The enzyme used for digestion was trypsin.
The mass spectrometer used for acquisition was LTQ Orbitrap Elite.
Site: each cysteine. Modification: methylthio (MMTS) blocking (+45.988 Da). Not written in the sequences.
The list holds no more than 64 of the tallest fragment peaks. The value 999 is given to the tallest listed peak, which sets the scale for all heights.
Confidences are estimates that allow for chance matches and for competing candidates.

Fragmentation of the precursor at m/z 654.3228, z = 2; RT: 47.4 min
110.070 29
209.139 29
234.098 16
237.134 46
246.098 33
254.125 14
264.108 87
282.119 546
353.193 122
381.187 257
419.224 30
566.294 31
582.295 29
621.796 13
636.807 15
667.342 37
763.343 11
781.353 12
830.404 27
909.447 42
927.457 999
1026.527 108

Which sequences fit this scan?
* GSHVPYTFGGGTK | 0.99

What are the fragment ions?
{"y9": 927.457, "b3": 282.119, "b4": 381.187, "a4": 353.193, "y10": 1026.527, "b3-H2O": 264.108, "HV internal": 237.134, "y9-H2O": 909.447, "y7": 667.342, "y6": 566.294, "y5": 419.224, "y11++": 582.295, "HV-CO internal": 209.139, "imm H": 110.070, "y8": 830.404, "a3": 254.125}

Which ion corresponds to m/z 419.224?
Identity of m/z 419.224: y5 - the last 5 residues (GGGTK), charge 1+.

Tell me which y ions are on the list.
y5, y6, y7, y8, y9, y10 and y11.

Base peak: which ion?
The peak at m/z 927.457 is the ion y9, which here means the last 9 residues (PYTFGGGTK), charge 1+.

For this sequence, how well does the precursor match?
+0.3 ppm, based on a calculated m/z of 654.3226.